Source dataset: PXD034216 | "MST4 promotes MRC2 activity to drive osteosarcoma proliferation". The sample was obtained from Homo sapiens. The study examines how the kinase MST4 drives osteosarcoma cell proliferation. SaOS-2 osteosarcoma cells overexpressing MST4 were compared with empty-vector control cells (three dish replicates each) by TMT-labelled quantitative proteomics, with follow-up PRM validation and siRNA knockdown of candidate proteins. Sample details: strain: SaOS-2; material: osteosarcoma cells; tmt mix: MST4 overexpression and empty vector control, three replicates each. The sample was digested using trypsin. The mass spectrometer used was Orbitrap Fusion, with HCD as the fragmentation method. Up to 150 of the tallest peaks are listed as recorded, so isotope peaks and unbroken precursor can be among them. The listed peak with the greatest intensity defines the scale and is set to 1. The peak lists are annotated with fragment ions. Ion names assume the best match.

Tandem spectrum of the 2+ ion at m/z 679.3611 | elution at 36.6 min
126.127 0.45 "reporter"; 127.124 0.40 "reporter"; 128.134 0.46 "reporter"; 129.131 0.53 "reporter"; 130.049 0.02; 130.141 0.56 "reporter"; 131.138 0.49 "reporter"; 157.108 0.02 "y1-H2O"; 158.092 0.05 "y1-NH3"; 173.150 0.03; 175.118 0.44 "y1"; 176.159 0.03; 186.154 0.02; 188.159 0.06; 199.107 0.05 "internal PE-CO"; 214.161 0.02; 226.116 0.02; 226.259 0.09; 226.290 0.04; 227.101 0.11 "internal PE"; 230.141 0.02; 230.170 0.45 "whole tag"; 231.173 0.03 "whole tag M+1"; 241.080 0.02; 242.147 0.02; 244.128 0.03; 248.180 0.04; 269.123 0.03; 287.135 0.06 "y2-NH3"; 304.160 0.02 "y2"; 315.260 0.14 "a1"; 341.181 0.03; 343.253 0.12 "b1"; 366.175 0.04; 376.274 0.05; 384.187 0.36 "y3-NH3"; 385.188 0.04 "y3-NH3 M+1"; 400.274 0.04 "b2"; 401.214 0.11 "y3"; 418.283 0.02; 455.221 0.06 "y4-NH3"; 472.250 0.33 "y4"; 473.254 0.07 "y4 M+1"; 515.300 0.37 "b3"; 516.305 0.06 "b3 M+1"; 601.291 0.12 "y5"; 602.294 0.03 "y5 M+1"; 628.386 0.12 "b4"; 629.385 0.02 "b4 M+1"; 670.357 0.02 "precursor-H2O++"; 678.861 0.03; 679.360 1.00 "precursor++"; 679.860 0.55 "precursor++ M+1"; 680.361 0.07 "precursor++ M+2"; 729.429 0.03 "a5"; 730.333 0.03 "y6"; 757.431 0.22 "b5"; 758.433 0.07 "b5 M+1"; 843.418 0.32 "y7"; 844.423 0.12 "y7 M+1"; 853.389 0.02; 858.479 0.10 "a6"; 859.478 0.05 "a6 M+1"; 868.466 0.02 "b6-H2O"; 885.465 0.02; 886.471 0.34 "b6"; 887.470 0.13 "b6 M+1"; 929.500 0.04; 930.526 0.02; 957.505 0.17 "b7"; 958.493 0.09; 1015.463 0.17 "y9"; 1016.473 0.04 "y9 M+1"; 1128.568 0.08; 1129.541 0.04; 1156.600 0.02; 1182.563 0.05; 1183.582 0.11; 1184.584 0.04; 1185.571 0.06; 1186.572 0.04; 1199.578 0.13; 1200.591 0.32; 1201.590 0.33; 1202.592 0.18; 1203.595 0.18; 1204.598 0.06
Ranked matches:
  [TMT6plex]-LGDLEEAPER, very strong
Modifications: a TMT 6/10/11-plex tag on the N-terminus
Molecular formula: C55[13C]4H97N14[15N]O21
Intensity explained: 79%
From protein: Sodium-dependent phosphate transporter 1 (SLC20A1, Q8WUM9)
Location: 321-330
Taxon: Homo sapiens
Stretches of unproven order: none